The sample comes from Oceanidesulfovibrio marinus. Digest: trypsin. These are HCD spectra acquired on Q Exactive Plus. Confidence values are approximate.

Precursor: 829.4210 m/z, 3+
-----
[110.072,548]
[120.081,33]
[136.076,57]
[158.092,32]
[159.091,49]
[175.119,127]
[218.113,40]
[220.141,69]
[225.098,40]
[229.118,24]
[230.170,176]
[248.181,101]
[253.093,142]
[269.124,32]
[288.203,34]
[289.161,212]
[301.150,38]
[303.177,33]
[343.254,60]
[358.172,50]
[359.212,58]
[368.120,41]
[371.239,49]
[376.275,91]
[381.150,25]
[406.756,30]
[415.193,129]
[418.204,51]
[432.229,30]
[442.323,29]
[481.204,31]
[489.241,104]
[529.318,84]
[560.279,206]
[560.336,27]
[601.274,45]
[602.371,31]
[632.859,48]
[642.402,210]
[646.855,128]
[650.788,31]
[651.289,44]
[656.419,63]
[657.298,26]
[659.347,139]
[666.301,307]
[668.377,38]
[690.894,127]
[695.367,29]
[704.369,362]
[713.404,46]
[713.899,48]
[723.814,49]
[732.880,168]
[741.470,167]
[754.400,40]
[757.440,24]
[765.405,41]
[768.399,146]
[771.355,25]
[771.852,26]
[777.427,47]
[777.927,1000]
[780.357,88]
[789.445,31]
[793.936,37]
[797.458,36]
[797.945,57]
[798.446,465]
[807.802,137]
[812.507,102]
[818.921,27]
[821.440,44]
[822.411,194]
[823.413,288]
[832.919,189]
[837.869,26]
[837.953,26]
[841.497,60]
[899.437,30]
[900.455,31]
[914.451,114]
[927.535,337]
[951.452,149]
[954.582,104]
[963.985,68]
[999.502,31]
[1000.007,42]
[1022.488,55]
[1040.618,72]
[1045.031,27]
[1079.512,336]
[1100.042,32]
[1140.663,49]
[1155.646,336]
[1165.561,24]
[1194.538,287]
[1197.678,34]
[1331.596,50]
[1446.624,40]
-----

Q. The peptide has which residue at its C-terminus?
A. R, arginine.

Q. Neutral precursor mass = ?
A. Neutral mass = 3 × (m/z − 1.00728) = 2485.241 Da.

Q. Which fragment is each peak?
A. 110.072 = H immonium | 136.076 = Y immonium | 158.092 = y1-NH3 | 175.119 = y1 | 225.098 = internal DH-CO | 229.118 = internal DL | 230.170 = whole tag | 253.093 = internal DH | 289.161 = y3 | 359.212 = b1 | 368.120 = internal DHD | 381.150 = internal HDGA | 418.204 = y4 | 481.204 = internal DLDH | 489.241 = y5 | 529.318 = b3 | 560.279 = y6 | 642.402 = b4 | 646.855 = b10^2 | 657.298 = y13-H2O^2 | 659.347 = y7 | 666.301 = y13^2 | 695.367 = b11-H2O^2 | 704.369 = b11^2 | 723.814 = y14^2 | 732.880 = b12^2 | 741.470 = b5 | 768.399 = b13^2 | 771.355 = y15-H2O^2 | 771.852 = y15-NH3^2 | 780.357 = y15^2 | 812.507 = b6 | 822.411 = y8 | 823.413 = parent-H2O^3 | 832.919 = b14^2 | 837.869 = y16^2 | 914.451 = b15^2 | 927.535 = b7 | 951.452 = y9 | 963.985 = b16^2 | 999.502 = b17^2 | 1000.007 = b17^2+i | 1022.488 = y10 | 1040.618 = b8 | 1079.512 = y11 | 1155.646 = b9 | 1194.538 = y12 | 1331.596 = y13 | 1446.624 = y14

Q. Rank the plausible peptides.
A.
1) [TMT6plex]-EGLLVADLDHDGAEYVAAEGGR (confidence 0.99)

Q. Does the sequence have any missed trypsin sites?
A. None were missed.

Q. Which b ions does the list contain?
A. b1, b3, b4, b5, b6, b7, b8, b9, b10, b11, b12, b13, b14, b15, b16 and b17.

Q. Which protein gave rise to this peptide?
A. GTPase Obg (obg, A0A6P1ZH00), residues 144 to 165.